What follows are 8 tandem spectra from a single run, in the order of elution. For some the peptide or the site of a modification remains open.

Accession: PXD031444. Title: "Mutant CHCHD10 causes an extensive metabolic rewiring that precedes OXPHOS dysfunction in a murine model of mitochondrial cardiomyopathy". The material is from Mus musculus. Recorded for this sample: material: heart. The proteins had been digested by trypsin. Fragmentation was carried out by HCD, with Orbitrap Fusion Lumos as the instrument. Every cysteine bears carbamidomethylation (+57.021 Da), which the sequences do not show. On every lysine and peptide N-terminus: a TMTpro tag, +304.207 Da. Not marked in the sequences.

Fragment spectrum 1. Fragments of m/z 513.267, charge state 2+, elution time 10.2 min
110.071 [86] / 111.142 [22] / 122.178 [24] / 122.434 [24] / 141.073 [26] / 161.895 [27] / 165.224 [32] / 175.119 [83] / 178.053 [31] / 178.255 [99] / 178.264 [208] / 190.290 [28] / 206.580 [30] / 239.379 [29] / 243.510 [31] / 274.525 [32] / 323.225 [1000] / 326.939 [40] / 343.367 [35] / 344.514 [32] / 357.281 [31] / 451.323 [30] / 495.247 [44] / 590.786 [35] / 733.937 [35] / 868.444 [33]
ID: unidentified

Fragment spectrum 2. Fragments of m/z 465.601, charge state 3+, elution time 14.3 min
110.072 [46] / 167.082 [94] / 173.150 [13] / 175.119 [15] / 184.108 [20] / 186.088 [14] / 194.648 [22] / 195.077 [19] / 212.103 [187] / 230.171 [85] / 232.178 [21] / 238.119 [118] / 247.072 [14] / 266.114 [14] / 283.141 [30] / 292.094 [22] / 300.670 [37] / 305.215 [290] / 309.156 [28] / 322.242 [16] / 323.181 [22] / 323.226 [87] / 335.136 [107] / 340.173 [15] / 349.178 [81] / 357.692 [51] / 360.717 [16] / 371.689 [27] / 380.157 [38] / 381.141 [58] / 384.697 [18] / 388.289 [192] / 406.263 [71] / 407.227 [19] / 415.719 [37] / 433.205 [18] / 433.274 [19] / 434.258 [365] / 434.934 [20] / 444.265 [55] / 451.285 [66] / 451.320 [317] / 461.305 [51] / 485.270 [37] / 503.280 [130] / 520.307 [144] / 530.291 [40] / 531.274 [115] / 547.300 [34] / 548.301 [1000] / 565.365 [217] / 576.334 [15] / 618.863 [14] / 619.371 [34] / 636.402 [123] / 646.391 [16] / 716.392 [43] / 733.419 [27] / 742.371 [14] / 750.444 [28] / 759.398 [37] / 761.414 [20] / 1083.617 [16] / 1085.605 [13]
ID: ENPNANK, probability 0.99
Chemical formula: C47[13C]14H101N13[15N]4O19; Theoretical neutral mass: 1393.7811 Da; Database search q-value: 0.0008; Protein match: Myosin-6 (Myh6, Q02566); Taxon: Mus musculus; Order not fixed by the main ion series: none
Fragment ions:
110.072 [46] [unknown] / 167.082 [94] [unknown] / 173.150 [13] [unknown] / 175.119 [15] [unknown] / 184.108 [20] [int(NP-28)] / 186.088 [14] [int(NA)] / 194.648 [22] [unknown] / 195.077 [19] [unknown] / 212.103 [187] [int(NP)] / 230.171 [85] [unknown] / 232.178 [21] [unknown] / 238.119 [118] [unknown] / 247.072 [14] [unknown] / 266.114 [14] [unknown] / 283.141 [30] [int(PNA)] / 292.094 [22] [unknown] / 300.670 [37] [unknown] / 305.215 [290] [whole tag] / 309.156 [28] [unknown] / 322.242 [16] [unknown] / 323.181 [22] [unknown] / 323.226 [87] [unknown] / 335.136 [107] [unknown] / 340.173 [15] [unknown] / 349.178 [81] [unknown] / 357.692 [51] [unknown] / 360.717 [16] [unknown] / 371.689 [27] [unknown] / 380.157 [38] [unknown] / 381.141 [58] [unknown] / 384.697 [18] [unknown] / 388.289 [192] [unknown] / 406.263 [71] [a1] / 407.227 [19] [unknown] / 415.719 [37] [unknown] / 433.205 [18] [unknown] / 433.274 [19] [unknown] / 434.258 [365] [b1] / 434.934 [20] [unknown] / 444.265 [55] [unknown] / 451.285 [66] [unknown] / 451.320 [317] [y1] / 461.305 [51] [unknown] / 485.270 [37] [unknown] / 503.280 [130] [unknown] / 520.307 [144] [a2] / 530.291 [40] [b2-18] / 531.274 [115] [b2-17] / 547.300 [34] [unknown] / 548.301 [1000] [b2] / 565.365 [217] [y2] / 576.334 [15] [unknown] / 618.863 [14] [unknown] / 619.371 [34] [y3-17] / 636.402 [123] [y3] / 646.391 [16] [unknown] / 716.392 [43] [unknown] / 733.419 [27] [y4-17] / 742.371 [14] [b4-17] / 750.444 [28] [y4] / 759.398 [37] [b4] / 761.414 [20] [unknown] / 1083.617 [16] [unknown] / 1085.605 [13] [unknown]

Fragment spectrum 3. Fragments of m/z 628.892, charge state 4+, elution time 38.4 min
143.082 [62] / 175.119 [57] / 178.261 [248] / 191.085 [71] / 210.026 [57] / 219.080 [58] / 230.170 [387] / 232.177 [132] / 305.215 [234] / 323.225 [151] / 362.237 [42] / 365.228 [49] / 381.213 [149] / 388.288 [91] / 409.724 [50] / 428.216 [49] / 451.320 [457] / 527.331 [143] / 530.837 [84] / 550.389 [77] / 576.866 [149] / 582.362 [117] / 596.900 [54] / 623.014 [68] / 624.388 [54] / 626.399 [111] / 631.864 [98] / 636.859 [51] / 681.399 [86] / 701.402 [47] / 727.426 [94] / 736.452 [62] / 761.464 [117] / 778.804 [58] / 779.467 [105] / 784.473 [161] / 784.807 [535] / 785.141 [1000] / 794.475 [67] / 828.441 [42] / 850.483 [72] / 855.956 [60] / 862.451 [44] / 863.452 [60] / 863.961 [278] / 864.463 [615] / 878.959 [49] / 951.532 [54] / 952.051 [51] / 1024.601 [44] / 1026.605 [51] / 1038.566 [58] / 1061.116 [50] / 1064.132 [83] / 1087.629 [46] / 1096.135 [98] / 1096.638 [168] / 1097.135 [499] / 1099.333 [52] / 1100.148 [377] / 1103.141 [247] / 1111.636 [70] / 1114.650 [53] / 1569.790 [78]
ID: unassigned

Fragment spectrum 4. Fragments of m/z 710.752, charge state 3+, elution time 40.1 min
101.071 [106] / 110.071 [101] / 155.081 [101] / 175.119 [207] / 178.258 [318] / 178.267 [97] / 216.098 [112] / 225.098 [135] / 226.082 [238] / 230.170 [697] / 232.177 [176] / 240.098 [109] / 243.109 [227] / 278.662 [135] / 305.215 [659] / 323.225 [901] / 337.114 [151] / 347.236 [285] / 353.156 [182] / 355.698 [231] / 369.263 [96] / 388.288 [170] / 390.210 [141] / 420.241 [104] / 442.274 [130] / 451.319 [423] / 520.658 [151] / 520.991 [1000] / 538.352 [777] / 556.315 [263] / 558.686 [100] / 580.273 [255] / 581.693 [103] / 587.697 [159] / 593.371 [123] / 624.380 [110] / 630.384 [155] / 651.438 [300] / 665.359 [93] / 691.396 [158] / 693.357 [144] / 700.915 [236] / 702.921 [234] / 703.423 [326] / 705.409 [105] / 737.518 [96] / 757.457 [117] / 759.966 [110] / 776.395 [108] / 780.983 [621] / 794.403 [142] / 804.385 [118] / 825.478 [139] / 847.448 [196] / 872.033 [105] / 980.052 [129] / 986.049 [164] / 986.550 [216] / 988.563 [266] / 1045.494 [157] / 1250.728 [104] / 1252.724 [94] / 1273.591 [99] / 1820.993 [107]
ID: not identified

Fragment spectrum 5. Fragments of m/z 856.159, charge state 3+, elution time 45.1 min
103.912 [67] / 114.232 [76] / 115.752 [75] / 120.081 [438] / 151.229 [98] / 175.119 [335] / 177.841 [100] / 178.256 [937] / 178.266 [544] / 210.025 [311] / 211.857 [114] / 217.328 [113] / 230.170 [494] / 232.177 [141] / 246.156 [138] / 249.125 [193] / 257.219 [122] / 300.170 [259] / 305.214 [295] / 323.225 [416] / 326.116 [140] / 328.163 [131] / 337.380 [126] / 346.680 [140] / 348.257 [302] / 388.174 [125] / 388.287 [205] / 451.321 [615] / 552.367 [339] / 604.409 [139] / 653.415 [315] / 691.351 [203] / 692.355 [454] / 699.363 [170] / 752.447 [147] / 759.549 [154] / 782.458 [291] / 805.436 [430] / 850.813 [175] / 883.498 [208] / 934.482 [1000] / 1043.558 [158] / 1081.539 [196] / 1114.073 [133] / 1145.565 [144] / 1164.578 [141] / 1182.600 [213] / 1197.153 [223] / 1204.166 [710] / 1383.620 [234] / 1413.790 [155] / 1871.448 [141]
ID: no reliable match
A peptide near this m/z would explain some peaks: SENGLEFTSSGSANTETTK [z=3] - y1 451.321, y2 552.367, y3 653.415, b4 692.355, y4 782.458, b5 805.436, b6 934.482, b8 1182.600

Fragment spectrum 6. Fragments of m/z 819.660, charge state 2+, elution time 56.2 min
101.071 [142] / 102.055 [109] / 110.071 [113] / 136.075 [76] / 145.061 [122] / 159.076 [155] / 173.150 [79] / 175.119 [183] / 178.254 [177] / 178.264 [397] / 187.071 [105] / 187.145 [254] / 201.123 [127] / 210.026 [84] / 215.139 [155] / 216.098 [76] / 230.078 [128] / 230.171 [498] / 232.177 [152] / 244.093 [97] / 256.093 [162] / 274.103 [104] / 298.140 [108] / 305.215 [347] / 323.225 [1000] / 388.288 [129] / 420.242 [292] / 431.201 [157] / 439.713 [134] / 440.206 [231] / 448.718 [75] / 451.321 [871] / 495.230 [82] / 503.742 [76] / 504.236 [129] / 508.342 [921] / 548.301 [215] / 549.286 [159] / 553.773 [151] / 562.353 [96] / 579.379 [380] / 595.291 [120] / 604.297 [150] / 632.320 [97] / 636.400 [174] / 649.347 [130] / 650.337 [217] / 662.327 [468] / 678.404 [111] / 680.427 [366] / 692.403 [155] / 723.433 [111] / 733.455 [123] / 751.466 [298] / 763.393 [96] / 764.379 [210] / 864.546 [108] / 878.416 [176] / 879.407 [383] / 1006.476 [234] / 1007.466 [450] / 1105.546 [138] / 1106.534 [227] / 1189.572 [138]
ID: no confident match

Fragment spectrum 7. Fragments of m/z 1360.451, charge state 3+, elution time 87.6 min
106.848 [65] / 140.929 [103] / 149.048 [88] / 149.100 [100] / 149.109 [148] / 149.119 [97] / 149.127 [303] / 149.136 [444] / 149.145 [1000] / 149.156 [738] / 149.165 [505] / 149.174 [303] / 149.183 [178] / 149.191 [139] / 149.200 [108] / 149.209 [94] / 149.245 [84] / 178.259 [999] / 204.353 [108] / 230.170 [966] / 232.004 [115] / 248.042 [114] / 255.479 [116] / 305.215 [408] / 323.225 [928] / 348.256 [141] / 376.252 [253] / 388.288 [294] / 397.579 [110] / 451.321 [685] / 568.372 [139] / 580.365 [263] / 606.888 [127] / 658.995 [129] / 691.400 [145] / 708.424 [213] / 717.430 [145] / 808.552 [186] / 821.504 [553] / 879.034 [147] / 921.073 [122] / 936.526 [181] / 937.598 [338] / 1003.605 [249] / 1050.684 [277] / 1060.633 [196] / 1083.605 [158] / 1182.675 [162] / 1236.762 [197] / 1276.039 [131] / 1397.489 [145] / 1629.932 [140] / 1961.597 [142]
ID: no confident match

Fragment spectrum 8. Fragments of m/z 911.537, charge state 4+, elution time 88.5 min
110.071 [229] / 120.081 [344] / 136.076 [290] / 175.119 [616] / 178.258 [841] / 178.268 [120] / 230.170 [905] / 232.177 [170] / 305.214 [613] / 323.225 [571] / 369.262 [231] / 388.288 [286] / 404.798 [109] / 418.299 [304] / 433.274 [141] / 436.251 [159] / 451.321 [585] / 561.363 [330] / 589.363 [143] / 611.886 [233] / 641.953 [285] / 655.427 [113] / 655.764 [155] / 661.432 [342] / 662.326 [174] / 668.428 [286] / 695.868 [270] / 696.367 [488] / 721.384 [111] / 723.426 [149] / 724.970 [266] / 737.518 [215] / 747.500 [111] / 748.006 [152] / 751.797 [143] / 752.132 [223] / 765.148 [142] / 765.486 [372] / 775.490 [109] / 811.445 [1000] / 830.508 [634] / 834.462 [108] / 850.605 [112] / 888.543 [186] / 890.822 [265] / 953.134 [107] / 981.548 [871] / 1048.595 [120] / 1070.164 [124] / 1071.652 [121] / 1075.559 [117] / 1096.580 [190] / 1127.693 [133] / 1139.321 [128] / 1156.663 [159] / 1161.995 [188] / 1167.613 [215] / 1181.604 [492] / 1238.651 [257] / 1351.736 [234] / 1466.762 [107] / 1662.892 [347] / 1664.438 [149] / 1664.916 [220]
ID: KLKPNPSLLFSDVYQEMPAQLRR, probability 0.90
Chemical formula: C147[13C]21H275N37[15N]6O43S; Theoretical neutral mass: 3642.0901 Da; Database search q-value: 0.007; Protein match: 2-oxoisovalerate dehydrogenase subunit alpha, mitochondrial (Bckdha, P50136); Taxon: Mus musculus; Order not fixed by the main ion series: P4-N5, P6-D12, V13-E16, M17-R22
Fragment ions:
110.071 [229] [unknown] / 120.081 [344] [Imm-F] / 136.076 [290] [Imm-Y] / 175.119 [616] [y1] / 178.258 [841] [unknown] / 178.268 [120] [unknown] / 230.170 [905] [unknown] / 232.177 [170] [unknown] / 305.214 [613] [whole tag] / 323.225 [571] [unknown] / 369.262 [231] [b1^2] / 388.288 [286] [unknown] / 404.798 [109] [unknown] / 418.299 [304] [unknown] / 433.274 [141] [unknown] / 436.251 [159] [y7^2] / 451.321 [585] [unknown] / 561.363 [330] [unknown] / 589.363 [143] [unknown] / 611.886 [233] [unknown] / 641.953 [285] [b3^2] / 655.427 [113] [unknown] / 655.764 [155] [unknown] / 661.432 [342] [unknown] / 662.326 [174] [unknown] / 668.428 [286] [unknown] / 695.868 [270] [y11^2] / 696.367 [488] [unknown] / 721.384 [111] [unknown] / 723.426 [149] [y6-17] / 724.970 [266] [unknown] / 737.518 [215] [b1] / 747.500 [111] [b5^2] / 748.006 [152] [b5^2 13C] / 751.797 [143] [b12^3] / 752.132 [223] [b12^3 13C] / 765.148 [142] [unknown] / 765.486 [372] [unknown] / 775.490 [109] [unknown] / 811.445 [1000] [unknown] / 830.508 [634] [unknown] / 834.462 [108] [unknown] / 850.605 [112] [b2] / 888.543 [186] [unknown] / 890.822 [265] [unknown] / 953.134 [107] [unknown] / 981.548 [871] [unknown] / 1048.595 [120] [unknown] / 1070.164 [124] [unknown] / 1071.652 [121] [unknown] / 1075.559 [117] [y18^2] / 1096.580 [190] [unknown] / 1127.693 [133] [unknown] / 1139.321 [128] [unknown] / 1156.663 [159] [unknown] / 1161.995 [188] [unknown] / 1167.613 [215] [unknown] / 1181.604 [492] [unknown] / 1238.651 [257] [unknown] / 1351.736 [234] [unknown] / 1466.762 [107] [unknown] / 1662.892 [347] [unknown] / 1664.438 [149] [unknown] / 1664.916 [220] [unknown]
Probable co-eluting peptide: KVLGDTLLTKPVDIAADGLPSPNQLR [z=4] - y7 811.445, y9 981.548, y10 1096.580, y11 1167.613, y12 1238.651, y13 1351.736, y14 1466.762, y16 1662.892